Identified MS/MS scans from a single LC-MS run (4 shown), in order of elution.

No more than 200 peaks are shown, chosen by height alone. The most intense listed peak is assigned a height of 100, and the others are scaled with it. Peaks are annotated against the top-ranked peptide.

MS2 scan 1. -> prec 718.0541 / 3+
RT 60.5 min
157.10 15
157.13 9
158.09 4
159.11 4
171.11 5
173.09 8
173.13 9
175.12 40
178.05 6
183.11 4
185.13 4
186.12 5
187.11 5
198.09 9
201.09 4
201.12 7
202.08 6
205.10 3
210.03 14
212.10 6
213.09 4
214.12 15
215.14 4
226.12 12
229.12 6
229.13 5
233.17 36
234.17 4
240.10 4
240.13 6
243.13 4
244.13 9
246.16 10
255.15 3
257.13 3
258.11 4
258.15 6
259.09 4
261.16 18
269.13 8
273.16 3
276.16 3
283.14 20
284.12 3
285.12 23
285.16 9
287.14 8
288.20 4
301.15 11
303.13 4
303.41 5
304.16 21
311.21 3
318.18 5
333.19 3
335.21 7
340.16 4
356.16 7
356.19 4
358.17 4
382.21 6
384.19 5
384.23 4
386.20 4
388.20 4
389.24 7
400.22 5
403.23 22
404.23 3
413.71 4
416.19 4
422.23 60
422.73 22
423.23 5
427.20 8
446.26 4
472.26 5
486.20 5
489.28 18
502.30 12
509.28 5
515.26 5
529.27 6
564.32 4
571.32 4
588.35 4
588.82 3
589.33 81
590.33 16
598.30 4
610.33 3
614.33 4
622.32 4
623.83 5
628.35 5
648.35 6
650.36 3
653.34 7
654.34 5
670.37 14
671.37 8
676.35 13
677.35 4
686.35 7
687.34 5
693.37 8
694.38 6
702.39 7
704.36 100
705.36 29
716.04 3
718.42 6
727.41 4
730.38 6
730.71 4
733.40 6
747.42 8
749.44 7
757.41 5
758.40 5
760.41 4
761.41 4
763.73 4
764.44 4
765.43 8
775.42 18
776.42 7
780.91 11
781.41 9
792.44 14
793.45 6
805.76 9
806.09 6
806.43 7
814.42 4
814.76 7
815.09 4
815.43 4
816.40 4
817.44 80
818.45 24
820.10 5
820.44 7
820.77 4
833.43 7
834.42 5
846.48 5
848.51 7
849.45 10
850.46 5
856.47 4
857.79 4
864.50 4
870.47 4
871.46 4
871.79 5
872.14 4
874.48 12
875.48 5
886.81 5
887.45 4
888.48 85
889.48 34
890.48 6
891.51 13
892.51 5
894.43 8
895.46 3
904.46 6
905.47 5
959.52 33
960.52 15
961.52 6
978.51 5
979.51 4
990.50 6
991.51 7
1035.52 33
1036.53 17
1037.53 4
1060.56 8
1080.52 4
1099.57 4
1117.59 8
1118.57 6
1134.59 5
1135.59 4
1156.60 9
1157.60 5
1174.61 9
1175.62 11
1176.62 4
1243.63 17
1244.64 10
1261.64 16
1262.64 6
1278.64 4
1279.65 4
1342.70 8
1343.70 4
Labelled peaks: {"157.13": "internal AL-CO", "158.09": "y1-NH3", "159.11": "internal VS-CO", "171.11": "internal LG", "173.09": "internal TA", "175.12": "y1", "185.13": "internal AL", "187.11": "internal VS", "201.12": "internal LD-CO", "202.08": "internal SGG", "205.10": "internal GF", "226.12": "internal VSG-H2O", "229.12": "internal LD", "229.13": "internal GK(carb)", "233.17": "a2", "234.17": "a2 isotope", "244.13": "internal VSG", "261.16": "b2", "287.14": "y2-NH3", "301.15": "internal VSGG", "303.13": "internal SGGT", "304.16": "y2", "318.18": "b3", "386.20": "y3-NH3", "400.22": "y7-H2O²⁺", "403.23": "y3", "404.23": "y3 isotope", "446.26": "b8²⁺", "472.26": "b4-NH3", "489.28": "b4", "502.30": "y4", "509.28": "b10-H2O²⁺", "529.27": "b5-NH3", "571.32": "y5-H2O", "589.33": "y5", "590.33": "y5 isotope", "622.32": "y13-H2O²⁺", "623.83": "b13-H2O²⁺", "676.35": "b6-NH3", "677.35": "b6-NH3 isotope", "686.35": "y6-H2O", "693.37": "b6", "704.36": "y6", "705.36": "y6 isotope", "764.44": "a7", "775.42": "b7-NH3", "776.42": "b7-NH3 isotope", "792.44": "b7", "793.45": "b7 isotope", "817.44": "y7", "818.45": "y7 isotope", "870.47": "y8-H2O", "871.46": "y8-NH3", "874.48": "b8-NH3", "875.48": "b8-NH3 isotope", "888.48": "y8", "889.48": "y8 isotope", "890.48": "y8 2nd isotope", "891.51": "b8", "892.51": "b8 isotope", "959.52": "y9", "960.52": "y9 isotope", "961.52": "y9 2nd isotope", "1060.56": "y10", "1099.57": "y11-H2O", "1117.59": "y11", "1156.60": "y12-H2O", "1157.60": "y12-H2O isotope", "1174.61": "y12", "1175.62": "b12-H2O", "1176.62": "b12-H2O isotope", "1243.63": "y13-H2O", "1244.64": "y13-H2O isotope", "1261.64": "y13", "1262.64": "y13 isotope", "1342.70": "y14-H2O", "1343.70": "y14-H2O isotope"}
Proposed sequence: FLGK(carb)GFVVSGGTAALDSVVER
Probability: 90%

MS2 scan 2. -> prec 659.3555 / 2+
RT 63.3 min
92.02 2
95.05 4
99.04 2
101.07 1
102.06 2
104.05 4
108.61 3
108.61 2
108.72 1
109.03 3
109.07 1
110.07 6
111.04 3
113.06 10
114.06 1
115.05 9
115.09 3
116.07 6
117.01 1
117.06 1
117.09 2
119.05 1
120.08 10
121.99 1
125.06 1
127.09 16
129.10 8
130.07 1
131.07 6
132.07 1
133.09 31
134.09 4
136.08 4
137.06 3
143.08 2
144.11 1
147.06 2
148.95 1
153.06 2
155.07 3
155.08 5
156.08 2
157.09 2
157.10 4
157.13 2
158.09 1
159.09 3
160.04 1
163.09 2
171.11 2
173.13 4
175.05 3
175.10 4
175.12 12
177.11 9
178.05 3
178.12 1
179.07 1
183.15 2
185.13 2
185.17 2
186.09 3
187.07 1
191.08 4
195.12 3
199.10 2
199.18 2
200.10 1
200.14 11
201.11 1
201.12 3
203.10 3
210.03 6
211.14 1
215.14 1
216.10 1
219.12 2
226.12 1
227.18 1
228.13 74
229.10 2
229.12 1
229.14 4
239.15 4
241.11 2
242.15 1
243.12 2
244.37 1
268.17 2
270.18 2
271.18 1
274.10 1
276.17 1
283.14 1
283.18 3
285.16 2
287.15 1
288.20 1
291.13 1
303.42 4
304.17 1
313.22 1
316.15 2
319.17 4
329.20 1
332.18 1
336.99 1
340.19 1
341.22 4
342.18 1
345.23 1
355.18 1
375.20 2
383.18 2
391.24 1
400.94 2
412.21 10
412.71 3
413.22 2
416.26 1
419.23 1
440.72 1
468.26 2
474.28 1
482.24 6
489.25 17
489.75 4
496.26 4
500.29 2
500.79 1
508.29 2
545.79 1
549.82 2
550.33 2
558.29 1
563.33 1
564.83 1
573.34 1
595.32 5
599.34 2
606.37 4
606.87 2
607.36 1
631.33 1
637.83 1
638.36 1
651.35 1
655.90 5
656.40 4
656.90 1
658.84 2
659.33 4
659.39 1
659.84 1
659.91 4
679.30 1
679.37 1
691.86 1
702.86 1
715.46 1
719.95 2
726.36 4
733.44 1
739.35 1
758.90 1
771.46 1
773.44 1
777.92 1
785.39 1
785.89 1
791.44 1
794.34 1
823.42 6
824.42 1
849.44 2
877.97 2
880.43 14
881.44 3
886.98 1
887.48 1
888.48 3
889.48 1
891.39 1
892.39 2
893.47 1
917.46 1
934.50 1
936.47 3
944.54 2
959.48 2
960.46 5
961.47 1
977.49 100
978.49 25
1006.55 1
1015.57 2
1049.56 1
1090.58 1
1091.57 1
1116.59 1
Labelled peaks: {"104.05": "immonium M", "115.05": "b1", "127.09": "internal PG-CO", "136.08": "immonium Y", "155.08": "internal PG", "158.09": "y1-NH3", "175.12": "y1", "183.15": "internal LP-CO", "199.18": "internal LL-CO", "200.14": "a2", "201.11": "internal PM-CO", "211.14": "internal LP", "227.18": "internal LL", "228.13": "b2", "229.10": "internal PM", "229.14": "b2 isotope", "268.17": "internal LPG", "313.22": "a3", "319.17": "y3", "341.22": "b3", "342.18": "internal PML", "383.18": "internal PGPM", "412.21": "y7²⁺", "412.71": "y7²⁺ isotope", "413.22": "y7²⁺ 2nd isotope", "440.72": "y8²⁺", "482.24": "y4", "489.25": "y9²⁺", "489.75": "y9²⁺ isotope", "496.26": "internal PGPML", "545.79": "y10²⁺", "595.32": "y5", "659.33": "internal PGPMLY", "726.36": "y6", "823.42": "y7", "824.42": "y7 isotope", "880.43": "y8", "881.44": "y8 isotope", "959.48": "y9-H2O", "960.46": "y9-NH3", "961.47": "y9-NH3 isotope", "977.49": "y9", "978.49": "y9 isotope", "1090.58": "y10", "1091.57": "y10 isotope"}
Proposed sequence: (carb)-ALLPGPMLYGSR
Probability: 85%

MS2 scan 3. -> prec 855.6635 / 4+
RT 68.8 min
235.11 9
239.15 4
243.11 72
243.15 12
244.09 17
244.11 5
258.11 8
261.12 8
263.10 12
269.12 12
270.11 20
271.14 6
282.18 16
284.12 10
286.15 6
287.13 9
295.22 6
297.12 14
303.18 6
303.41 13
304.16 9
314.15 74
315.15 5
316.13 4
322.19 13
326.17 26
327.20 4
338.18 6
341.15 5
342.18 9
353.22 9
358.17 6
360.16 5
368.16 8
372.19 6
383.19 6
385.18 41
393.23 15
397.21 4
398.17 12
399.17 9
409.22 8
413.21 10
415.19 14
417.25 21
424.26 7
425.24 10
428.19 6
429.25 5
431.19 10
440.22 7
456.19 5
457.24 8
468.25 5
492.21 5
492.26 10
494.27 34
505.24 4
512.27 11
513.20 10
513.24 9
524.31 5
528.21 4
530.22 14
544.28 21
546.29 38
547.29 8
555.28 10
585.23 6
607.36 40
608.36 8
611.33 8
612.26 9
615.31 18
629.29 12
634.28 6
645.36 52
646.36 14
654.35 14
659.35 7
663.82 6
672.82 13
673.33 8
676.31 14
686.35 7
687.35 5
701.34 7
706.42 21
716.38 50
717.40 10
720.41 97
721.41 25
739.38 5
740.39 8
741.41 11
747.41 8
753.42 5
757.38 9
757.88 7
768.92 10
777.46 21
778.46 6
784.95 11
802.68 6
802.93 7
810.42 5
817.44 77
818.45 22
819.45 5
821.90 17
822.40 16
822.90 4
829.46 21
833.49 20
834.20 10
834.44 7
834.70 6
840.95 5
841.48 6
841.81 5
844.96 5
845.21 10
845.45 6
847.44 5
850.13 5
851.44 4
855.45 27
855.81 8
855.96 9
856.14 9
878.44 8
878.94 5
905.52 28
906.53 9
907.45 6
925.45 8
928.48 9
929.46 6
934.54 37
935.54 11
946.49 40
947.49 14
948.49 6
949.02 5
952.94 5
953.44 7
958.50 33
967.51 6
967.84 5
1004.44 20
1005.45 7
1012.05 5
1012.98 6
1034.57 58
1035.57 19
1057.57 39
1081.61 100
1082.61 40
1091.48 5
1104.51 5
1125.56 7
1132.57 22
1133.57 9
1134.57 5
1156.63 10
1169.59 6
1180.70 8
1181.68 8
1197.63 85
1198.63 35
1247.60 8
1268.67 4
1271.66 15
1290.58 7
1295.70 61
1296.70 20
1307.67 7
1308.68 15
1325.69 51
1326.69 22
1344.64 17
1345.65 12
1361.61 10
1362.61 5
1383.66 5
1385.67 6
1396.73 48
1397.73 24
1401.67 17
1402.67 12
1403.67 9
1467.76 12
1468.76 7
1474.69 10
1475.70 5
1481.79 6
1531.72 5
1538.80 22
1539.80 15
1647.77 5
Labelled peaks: {"235.11": "a2", "263.10": "b2", "270.11": "internal GPD", "271.14": "internal AAQ", "282.18": "internal PAL", "284.12": "internal DPA", "286.15": "y2-H2O", "287.13": "y2-NH3", "304.16": "y2", "327.20": "internal ALAA", "353.22": "internal PALA", "360.16": "b3", "383.19": "internal LGPD", "397.21": "internal DPAL", "399.17": "internal PDW", "409.22": "y7²⁺", "417.25": "y3", "424.26": "internal PALAA", "431.19": "b4", "456.19": "internal GPDW", "528.21": "internal PDWE", "544.28": "b5", "546.29": "y4", "547.29": "y4 isotope", "615.31": "b6", "645.36": "y5", "646.36": "y5 isotope", "663.82": "y11-H2O²⁺", "672.82": "y11²⁺", "673.33": "y11²⁺ isotope", "686.35": "b7", "687.35": "b7 isotope", "701.34": "y12²⁺", "817.44": "y7", "818.45": "y7 isotope", "819.45": "y7 2nd isotope", "928.48": "y8-H2O", "929.46": "y8-NH3", "946.49": "y8", "947.49": "y8 isotope", "948.49": "y8 2nd isotope", "952.94": "b17²⁺", "953.44": "b17²⁺ isotope", "1132.57": "y9", "1133.57": "y9 isotope", "1247.60": "y10", "1344.64": "y11", "1345.65": "y11 isotope", "1383.66": "y12-H2O", "1401.67": "y12", "1402.67": "y12 isotope", "1403.67": "y12 2nd isotope", "1647.77": "b15"}
Proposed sequence: FDPALAAQDAFRESQQELGPDWETAVELER selected as M+1
Probability: 98%

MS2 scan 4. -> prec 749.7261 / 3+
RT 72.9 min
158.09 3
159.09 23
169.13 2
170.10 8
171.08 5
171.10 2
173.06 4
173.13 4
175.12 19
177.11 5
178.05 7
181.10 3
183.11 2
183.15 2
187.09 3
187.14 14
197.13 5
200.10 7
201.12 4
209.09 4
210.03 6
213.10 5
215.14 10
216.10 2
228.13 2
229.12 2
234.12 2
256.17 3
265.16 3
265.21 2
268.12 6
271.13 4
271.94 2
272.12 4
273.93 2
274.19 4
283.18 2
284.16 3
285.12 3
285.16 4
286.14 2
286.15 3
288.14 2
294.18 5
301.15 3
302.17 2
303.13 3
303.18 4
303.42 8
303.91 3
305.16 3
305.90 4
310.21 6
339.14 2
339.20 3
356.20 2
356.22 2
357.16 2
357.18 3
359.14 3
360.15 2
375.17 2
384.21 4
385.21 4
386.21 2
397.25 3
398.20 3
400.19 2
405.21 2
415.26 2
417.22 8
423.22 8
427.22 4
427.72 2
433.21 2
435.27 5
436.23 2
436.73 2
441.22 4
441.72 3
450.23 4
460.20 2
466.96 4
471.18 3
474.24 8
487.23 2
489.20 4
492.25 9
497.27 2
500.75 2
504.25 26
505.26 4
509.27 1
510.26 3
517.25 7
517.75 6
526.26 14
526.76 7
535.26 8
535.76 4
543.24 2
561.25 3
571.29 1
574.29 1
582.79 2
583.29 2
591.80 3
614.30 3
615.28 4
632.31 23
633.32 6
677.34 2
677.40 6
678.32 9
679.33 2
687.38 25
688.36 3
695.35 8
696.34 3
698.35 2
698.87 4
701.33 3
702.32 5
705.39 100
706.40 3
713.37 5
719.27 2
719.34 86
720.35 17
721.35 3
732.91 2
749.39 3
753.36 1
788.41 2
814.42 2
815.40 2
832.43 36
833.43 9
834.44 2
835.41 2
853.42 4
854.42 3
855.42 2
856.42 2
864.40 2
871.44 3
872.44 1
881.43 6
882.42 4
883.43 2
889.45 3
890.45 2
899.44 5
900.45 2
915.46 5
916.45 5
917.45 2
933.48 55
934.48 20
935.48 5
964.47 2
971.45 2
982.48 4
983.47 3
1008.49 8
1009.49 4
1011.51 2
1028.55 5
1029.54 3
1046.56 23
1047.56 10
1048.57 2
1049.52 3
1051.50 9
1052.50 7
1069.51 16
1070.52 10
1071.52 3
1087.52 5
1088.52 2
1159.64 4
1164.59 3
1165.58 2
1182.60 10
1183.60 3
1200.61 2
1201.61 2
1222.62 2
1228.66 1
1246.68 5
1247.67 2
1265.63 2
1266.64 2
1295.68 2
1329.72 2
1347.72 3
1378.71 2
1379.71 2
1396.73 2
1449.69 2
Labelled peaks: {"158.09": "y1-NH3", "159.09": "immonium W", "173.13": "internal SL-CO", "175.12": "y1", "183.11": "internal SL-H2O", "187.14": "internal IT-CO", "197.13": "internal IT-H2O", "201.12": "internal SL", "209.09": "b2-NH3", "215.14": "internal IT", "216.10": "internal SQ", "284.16": "internal ITS-H2O", "285.12": "internal SQS-H2O", "286.15": "y2-NH3", "288.14": "internal WT", "302.17": "internal ITS", "303.13": "internal SQS", "303.18": "y2", "339.20": "b3", "357.16": "internal TSW-H2O", "375.17": "internal TSW", "400.19": "y3-NH3", "415.26": "internal TSLL", "417.22": "y3", "423.22": "b4-NH3", "460.20": "internal SWW", "487.23": "y4-NH3", "504.25": "y4", "505.26": "y4 isotope", "509.27": "b5-H2O", "510.26": "b5-NH3", "561.25": "internal TSWW", "614.30": "y5-H2O", "615.28": "y5-NH3", "632.31": "y5", "633.32": "y5 isotope", "695.35": "b6-H2O", "701.33": "y6-H2O", "702.32": "y6-NH3", "713.37": "b6", "719.34": "y6", "720.35": "y6 isotope", "721.35": "y6 2nd isotope", "749.39": "prec³⁺", "814.42": "y7-H2O", "815.40": "y7-NH3", "832.43": "y7", "833.43": "y7 isotope", "834.44": "y7 2nd isotope", "871.44": "a7", "872.44": "a7 isotope", "881.43": "b7-H2O", "882.42": "b7-NH3", "883.43": "b7-NH3 isotope", "899.44": "b7", "900.45": "b7 isotope", "915.46": "y8-H2O", "916.45": "y8-NH3", "917.45": "y8-NH3 isotope", "933.48": "y8", "934.48": "y8 isotope", "935.48": "y8 2nd isotope", "982.48": "b8-H2O", "983.47": "b8-NH3", "1028.55": "y9-H2O", "1046.56": "y9", "1047.56": "y9 isotope", "1048.57": "y9 2nd isotope", "1069.51": "b9-H2O", "1070.52": "b9-H2O isotope", "1071.52": "b9-H2O 2nd isotope", "1087.52": "b9", "1088.52": "b9 isotope", "1159.64": "y10", "1182.60": "b10-H2O", "1183.60": "b10-H2O isotope", "1200.61": "b10", "1201.61": "b10 isotope", "1228.66": "y11-H2O", "1246.68": "y11", "1247.67": "y11 isotope", "1295.68": "b11-H2O", "1329.72": "y12-H2O", "1347.72": "y12", "1396.73": "b12-H2O"}
Proposed sequence: QPITSWWTSLLTLSQSNQR selected as M+1
Probability: 99%

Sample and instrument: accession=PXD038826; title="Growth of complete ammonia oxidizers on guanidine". Species sampled: Candidatus Nitrospira inopinata. For digestion, trypsin was used. Acquired on Q Exactive HF with HCD.